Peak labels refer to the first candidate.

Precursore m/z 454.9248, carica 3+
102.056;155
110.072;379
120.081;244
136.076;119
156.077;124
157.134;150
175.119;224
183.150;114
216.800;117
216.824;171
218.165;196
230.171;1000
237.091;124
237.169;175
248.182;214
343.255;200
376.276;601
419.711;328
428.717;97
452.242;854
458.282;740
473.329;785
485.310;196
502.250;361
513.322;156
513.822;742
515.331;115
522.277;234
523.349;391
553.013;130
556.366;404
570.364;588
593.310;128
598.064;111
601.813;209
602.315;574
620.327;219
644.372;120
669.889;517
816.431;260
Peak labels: 102.056 E immonium | 120.081 F immonium | 175.119 y1+ | 230.171 tag ion | 515.331 y5+ | 602.315 b4-H2O+ | 620.327 b4+ | 644.372 y6+
Candidate peptides:
- [+229.1629]-FDGAVEAVAVR - 0.90
Molecular formula: C58[13C]4H100N15[15N]O18
Monoisotopic mass: 1361.7506 Da
Precursor mass error: +1.4 ppm
Cleavages seen: 4 of 10
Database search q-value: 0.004

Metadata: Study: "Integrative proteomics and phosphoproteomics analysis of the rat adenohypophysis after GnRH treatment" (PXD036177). The origin of the sample is Rattus norvegicus. Experimental condition: material: adenohypophysis; multiplexed conditions: negative control and GnRH (gonadorelin) treated. Protein cleavage by trypsin. For these measurements the instrument was Q Exactive HF and fragmentation was done by HCD.